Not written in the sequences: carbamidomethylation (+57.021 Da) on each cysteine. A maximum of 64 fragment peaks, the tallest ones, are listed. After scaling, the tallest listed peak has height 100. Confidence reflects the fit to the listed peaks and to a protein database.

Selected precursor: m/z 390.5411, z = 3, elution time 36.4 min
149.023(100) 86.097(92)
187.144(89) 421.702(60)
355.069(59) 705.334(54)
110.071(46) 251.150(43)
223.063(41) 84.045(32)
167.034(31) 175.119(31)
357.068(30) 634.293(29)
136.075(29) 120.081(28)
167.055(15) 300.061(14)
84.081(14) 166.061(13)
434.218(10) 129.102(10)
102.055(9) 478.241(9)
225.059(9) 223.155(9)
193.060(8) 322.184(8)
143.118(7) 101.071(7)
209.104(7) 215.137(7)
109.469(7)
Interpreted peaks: 175.119 [y1], 434.218 [y3], 634.293 [y5], 705.334 [y6], 421.702 [y7++], 478.241 [y8++], 215.137 [b2], 187.144 [a2], 209.104 [internal-HA], 223.155 [internal-LH-CO], 251.150 [internal-LH], 84.045 [Imm-E-H2O], 86.097 [Imm-L/I], 102.055 [Imm-E], 110.071 [Imm-H]
Rank 1: TLLHAAEVCR
Reliability: confident, 99%
Mods: only the fixed ones
Precursor error: -0.7 ppm
Bond coverage: 6 of 9
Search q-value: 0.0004
Observed mass: 1168.601 Da
Order not fixed by the main ion series: T1-L2, A6-E7, V8-C9

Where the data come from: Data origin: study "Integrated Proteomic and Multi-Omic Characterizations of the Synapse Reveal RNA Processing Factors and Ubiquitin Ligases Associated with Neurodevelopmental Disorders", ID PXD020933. Species listed for the study: Homo sapiens and Mus musculus. Protein cleavage by trypsin. Recorded with HCD fragmentation (instrument: Q Exactive).